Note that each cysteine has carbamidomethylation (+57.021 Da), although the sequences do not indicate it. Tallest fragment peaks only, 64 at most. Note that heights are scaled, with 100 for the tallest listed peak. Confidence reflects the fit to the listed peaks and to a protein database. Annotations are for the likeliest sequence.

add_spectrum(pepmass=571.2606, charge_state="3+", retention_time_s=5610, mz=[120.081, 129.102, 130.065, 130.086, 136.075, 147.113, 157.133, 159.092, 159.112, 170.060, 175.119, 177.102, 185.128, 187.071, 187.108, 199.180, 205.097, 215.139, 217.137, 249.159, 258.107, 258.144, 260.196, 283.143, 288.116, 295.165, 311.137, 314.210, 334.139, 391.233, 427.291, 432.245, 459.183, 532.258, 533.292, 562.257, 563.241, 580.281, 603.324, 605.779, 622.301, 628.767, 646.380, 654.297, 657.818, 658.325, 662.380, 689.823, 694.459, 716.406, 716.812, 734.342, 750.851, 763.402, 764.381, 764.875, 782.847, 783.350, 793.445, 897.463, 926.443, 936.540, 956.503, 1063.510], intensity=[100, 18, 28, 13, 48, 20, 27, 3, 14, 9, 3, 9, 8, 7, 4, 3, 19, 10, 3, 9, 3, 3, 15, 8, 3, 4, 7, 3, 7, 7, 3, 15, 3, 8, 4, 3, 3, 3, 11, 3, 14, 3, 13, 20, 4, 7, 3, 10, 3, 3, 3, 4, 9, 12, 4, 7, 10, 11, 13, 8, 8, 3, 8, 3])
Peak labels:
imm F 120.081
y1-H2O 129.102
y1-NH3 130.086
y1 147.113
a2 177.102
b2 205.097
GEA internal 258.107
y2 260.196
b3 334.139
y3 391.233
y8(2+) 532.258
y9(2+) 605.779
y10-CH4SO(2+) 622.301
y10(2+) 654.297
y11-CH4SO(2+) 657.818
y11(2+) 689.823
y13-CH4SO(2+) 750.851
y13(2+) 782.847
y13(2+)+i 783.350
y7 926.443
y8 1063.510
Match: FGEAPM[+15.9949]HFCEVMLK
Match confidence: almost certain
Molecular formula: C76H114N18O21S3
Precursor mass error: +1.8 ppm
Explained intensity: 47%
Bond coverage: 10 of 13
Neutral mass: 1710.760 Da
Order not shown by the fragments: F8-V11

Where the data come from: Sample source (organism): Homo sapiens. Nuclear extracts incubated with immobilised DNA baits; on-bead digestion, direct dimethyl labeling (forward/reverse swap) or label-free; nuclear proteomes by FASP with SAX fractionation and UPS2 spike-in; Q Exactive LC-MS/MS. Recorded for this sample: strain: K562; treatment: none (nuclear proteome); extract: nuclear extract, FASP digest; method: label-free, SAX fractionation; fraction: SAX pH 5. The digestion used trypsin. Spectra were acquired by HCD fragmentation.